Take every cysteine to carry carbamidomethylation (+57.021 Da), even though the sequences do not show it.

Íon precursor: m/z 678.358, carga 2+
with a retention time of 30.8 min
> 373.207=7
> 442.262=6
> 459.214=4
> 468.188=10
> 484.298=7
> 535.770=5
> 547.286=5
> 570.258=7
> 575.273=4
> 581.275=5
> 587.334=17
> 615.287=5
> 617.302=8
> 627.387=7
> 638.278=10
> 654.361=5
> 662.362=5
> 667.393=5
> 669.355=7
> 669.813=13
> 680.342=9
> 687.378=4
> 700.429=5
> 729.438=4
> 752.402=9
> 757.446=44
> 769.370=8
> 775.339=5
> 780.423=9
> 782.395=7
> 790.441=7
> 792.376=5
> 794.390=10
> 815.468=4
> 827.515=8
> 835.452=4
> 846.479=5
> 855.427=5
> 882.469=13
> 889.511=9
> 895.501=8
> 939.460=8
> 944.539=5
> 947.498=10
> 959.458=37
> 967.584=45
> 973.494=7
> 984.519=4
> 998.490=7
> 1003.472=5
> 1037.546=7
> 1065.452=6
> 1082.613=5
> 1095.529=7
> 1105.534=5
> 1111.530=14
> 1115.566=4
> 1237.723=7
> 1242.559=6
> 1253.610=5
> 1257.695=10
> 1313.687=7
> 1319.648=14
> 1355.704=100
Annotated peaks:
| m/z | ion |
|---|---|
| 373.21 | y3+ |
| 484.30 | y9++ |
| 587.33 | y5+ |
| 638.28 | b7-H2O+ |
| 669.36 | p-H2O++ |
| 700.43 | y6+ |
| 757.45 | y7+ |
| 769.37 | b8+ |
| 882.47 | b9+ |
| 967.58 | y9+ |
| 1082.61 | y10+ |
| 1355.70 | p+ |
Top hit: EGSDPLGLITPEK
Confidence in the match: 99%
Formula: C59H98N14O22; Monoisotopic mass: 1354.6980 Da; Measured neutral mass: 1354.701 Da; Order taken from the database: E1-S3, P5-L6, P11-K13

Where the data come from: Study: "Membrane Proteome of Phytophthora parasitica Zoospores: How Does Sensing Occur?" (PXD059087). Derived from Phytophthora nicotianae. Sample conditions: material: zoospore flagella membrane fraction; time: zoospore stage; medium: V8 liquid medium, then 2% water agar for 7 days, zoospores released in water; extract: membrane-enriched (Mem-PER), SDS-PAGE gel band in-gel tryptic digest. The sample was digested using trypsin. Instrument = timsTOF Pro.